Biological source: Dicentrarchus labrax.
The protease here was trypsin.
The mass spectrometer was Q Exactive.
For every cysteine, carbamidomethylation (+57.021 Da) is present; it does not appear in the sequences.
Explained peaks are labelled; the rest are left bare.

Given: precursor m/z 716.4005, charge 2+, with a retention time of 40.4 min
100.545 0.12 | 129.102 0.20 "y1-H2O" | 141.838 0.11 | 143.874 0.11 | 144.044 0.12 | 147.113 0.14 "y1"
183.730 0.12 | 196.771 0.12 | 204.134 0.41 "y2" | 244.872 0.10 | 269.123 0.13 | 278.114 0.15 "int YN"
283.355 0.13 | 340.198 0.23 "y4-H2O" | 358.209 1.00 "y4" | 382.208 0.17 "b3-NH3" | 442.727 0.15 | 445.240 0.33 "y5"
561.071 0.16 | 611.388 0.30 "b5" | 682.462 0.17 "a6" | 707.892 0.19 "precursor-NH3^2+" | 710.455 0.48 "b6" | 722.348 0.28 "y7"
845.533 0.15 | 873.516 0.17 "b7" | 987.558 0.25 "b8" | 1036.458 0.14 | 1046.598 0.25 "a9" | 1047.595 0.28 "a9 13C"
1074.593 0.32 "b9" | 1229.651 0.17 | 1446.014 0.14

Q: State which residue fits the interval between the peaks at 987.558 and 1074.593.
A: A gap of 87.035 fits serine (S), residue mass 87.032.

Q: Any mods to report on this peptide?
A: The answer is no.

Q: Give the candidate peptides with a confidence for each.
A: LREVLVYNSPGGK
Estimated confidence: confident, 99%
Runners-up: none

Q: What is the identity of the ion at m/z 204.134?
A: Ion y2 is the peak at m/z 204.134: the last 2 residues (GK), charge 1+.

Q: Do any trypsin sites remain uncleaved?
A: Count: 1. Location: after R2.

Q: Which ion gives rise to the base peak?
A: The peak at m/z 358.209 is assigned to y4, which represents the last 4 residues (PGGK), charge 1+.